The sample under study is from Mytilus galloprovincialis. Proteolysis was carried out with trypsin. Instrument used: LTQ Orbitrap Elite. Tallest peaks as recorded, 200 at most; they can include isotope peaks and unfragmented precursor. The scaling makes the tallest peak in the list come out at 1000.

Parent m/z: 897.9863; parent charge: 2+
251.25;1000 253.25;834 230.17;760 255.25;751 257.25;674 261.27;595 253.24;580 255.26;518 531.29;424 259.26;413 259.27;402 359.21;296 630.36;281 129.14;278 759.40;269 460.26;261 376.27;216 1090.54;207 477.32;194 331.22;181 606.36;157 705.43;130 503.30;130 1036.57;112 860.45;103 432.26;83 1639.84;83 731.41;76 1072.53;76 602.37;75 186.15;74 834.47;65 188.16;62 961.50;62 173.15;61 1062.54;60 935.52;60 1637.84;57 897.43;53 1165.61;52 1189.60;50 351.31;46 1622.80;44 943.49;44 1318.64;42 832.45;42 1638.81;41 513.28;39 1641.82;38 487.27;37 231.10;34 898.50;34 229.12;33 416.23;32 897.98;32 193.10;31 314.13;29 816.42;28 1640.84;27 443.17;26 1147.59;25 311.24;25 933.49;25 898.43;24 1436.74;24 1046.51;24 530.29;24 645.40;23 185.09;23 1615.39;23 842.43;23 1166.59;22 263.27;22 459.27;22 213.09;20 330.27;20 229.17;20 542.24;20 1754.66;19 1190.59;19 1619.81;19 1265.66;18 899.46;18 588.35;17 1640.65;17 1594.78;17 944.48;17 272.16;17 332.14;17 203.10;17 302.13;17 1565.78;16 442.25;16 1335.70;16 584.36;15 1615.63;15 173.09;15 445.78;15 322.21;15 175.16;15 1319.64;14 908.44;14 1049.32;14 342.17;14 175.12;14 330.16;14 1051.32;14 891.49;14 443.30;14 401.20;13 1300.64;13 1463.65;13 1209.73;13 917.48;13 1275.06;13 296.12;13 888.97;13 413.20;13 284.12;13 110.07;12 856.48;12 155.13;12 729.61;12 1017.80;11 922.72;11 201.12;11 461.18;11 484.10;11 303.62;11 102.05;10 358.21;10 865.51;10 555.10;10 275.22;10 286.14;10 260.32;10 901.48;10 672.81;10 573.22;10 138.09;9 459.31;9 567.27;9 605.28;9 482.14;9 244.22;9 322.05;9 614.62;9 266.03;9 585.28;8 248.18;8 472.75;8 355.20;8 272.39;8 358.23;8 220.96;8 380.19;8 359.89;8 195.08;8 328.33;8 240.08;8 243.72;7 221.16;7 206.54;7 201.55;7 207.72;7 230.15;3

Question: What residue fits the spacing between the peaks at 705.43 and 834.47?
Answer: Gap 129.04: glutamate (E), residue mass 129.04.

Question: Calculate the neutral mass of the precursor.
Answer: Applying (m/z − 1.00728) × 2 yields 1793.958 Da.

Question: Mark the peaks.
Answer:
376.27  y1
477.32  y2
606.36  y3
705.43  y4
834.47  y5
935.52  y6
1036.57  y7
1165.61  y8
1335.70  y10
359.21  b1
460.26  b2
531.29  b3
630.36  b4
759.40  b5
860.45  b6
961.50  b7
1090.54  b8
1189.60  b9
1318.64  b10
459.31  y2-H2O
588.35  y3-H2O
1147.59  y8-H2O
442.25  b2-H2O
513.28  b3-H2O
842.43  b6-H2O
943.49  b7-H2O
1072.53  b8-H2O
1300.64  b10-H2O
331.22  a1
432.26  a2
503.30  a3
602.37  a4
731.41  a5
1062.54  a8
272.16  int TAV
314.13  int ETT-H2O
330.16  int VET
332.14  int ETT
401.20  int TAVE
461.18  int ETTE
102.05  imm. E
230.17  whole tag
129.14  tag reporter
1319.64  b10 isotope

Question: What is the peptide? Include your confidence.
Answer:
1) [+229.1629]-ETAVETTEVETK[+229.1629]	near certain

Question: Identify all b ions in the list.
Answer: b1, b2, b3, b4, b5, b6, b7, b8, b9 and b10.

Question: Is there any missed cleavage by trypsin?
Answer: Count: 0.

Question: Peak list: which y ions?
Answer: y1, y2, y3, y4, y5, y6, y7, y8 and y10.